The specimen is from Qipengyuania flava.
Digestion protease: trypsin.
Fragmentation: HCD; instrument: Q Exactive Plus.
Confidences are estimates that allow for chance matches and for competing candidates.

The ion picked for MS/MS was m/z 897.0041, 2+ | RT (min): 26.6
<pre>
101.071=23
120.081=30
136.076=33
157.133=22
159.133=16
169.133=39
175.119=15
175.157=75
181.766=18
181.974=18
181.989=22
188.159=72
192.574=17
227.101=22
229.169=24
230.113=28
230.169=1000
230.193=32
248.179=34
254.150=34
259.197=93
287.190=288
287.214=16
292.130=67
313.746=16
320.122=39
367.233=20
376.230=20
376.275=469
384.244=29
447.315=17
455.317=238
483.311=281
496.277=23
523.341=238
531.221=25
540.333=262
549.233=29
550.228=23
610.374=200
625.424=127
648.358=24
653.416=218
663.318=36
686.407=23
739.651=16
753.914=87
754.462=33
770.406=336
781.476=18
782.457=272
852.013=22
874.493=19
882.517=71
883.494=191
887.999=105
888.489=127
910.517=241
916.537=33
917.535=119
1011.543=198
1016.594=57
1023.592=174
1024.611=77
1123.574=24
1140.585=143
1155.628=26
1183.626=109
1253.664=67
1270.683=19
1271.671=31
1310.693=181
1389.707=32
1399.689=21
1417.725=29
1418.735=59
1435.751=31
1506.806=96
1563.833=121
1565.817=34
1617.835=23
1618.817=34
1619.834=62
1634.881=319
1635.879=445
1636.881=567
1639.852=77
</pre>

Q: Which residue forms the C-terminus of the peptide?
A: Lysine, K.

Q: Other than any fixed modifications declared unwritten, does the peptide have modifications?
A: Yes. Modification list: a TMT 6/10/11-plex tag on the N-terminus, carbamidomethylation on C9 and a TMT 6/10/11-plex tag on K12.

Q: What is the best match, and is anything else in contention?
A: [TMT6plex]-GPVGLEQLC[Carbamidomethyl]SFK[TMT6plex]
Confidence: 0.99

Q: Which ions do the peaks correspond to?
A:
Imm-Q: 101.07
Imm-F: 120.08
whole tag: 230.17
int PVG: 254.15
a1: 259.20
b1: 287.19
int PVGL: 367.23
y1: 376.28
b2: 384.24
a3: 455.32
b3: 483.31
int PVGLE: 496.28
y2: 523.34
int EQLC[Carbamidomethyl]: 531.22
b4: 540.33
y3: 610.37
a5: 625.42
b5: 653.42
y11²⁺: 753.91
a6: 754.46
y4: 770.41
b6: 782.46
a7: 882.52
y5: 883.49
precursor-H2O²⁺: 888.00
precursor-NH3²⁺: 888.49
b7: 910.52
y6: 1011.54
b8: 1023.59
y7-NH3: 1123.57
y7: 1140.59
a9: 1155.63
b9: 1183.63
y8: 1253.66
y9: 1310.69
b11: 1417.73
y11: 1506.81

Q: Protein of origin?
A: Gamma-glutamyl phosphate reductase (proA, A0A5P6ND61), residues 399 to 410.

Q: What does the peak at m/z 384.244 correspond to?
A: The peak at m/z 384.244 is the ion b2, which here means the first 2 residues (GP), charge 1+.

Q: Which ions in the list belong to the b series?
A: b1, b2, b3, b4, b5, b6, b7, b8, b9 and b11.

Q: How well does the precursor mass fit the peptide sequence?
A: Taking 897.0052 as the calculated m/z, the error equals -1.2 ppm.